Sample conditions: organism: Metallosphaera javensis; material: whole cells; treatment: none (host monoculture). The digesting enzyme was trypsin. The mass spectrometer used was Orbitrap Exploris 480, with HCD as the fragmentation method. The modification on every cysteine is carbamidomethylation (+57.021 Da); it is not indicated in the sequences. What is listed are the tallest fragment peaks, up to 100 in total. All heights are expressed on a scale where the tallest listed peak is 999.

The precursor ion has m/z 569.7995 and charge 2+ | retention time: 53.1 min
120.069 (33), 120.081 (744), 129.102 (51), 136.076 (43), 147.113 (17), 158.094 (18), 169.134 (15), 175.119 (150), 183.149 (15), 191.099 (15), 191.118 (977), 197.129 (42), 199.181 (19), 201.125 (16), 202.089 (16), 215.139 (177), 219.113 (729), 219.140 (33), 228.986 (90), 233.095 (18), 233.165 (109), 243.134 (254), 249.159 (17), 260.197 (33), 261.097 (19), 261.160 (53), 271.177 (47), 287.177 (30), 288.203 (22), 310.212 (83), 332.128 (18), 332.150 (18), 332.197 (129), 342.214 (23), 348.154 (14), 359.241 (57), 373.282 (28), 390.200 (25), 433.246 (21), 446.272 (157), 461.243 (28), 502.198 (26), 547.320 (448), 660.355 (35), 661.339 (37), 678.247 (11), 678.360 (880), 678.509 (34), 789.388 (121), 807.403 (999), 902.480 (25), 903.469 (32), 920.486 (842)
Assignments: 175.12 is y1 +R | 288.20 is y2 +L | 359.24 is y3 +A | 446.27 is y4 +S | 547.32 is y5 +T | 678.36 is y6 +M | 807.40 is y7 +E | 920.49 is y8 +L | 219.11 is b2 +AF | 332.20 is b3 +L | 461.24 is b4 +E | 158.09 is y1-NH3 | 271.18 is y2-NH3 | 342.21 is y3-NH3 | 660.36 is y6-H2O | 661.34 is y6-NH3 | 789.39 is y7-H2O | 902.48 is y8-H2O | 191.12 is a2 | 433.25 is a4 | 215.14 is LE-CO internal | 233.10 is MT internal | 233.17 is FL-CO internal | 243.13 is LE internal | 261.16 is FL internal | 390.20 is FLE internal | 120.08 is F immonium
Peptide: AFLEMTSALR
How sure: 99%
Molecular formula: C50H83N13O15S
Theoretical neutral mass: 1137.5852 Da
Error: -0.7 ppm
Matched intensity: 90%
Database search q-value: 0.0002
Neutral mass: 1137.584 Da